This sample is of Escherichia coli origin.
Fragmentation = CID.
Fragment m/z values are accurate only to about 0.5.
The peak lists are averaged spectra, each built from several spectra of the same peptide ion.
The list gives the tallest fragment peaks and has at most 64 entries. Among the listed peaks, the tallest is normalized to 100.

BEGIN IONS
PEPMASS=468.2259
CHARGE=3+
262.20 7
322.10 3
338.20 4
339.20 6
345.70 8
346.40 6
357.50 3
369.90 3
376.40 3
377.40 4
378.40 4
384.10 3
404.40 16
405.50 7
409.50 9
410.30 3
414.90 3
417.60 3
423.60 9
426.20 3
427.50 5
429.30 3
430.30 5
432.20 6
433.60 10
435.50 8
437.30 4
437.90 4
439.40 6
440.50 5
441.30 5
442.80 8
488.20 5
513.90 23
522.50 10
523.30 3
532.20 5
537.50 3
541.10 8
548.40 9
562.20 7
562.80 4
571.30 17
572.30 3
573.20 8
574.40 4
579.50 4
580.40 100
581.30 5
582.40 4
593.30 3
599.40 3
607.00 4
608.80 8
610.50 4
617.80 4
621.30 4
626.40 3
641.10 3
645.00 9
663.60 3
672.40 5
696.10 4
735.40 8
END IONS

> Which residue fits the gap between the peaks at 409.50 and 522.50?
Peak-to-peak difference 113.00; matches leucine or isoleucine (L/I), residue mass 113.08.

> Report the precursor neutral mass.
1401.656 Da, i.e. (m/z − 1.00728) × 3.

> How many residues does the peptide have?
12 residues.

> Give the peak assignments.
[(409.50, "y3"), (522.50, "y4"), (345.70, "y6^2"), (580.40, "y10^2"), (645.00, "y11^2"), (513.90, "y9-18^2")]

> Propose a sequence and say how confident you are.
NEDEPKPALM(ox)SR (confidence 99%)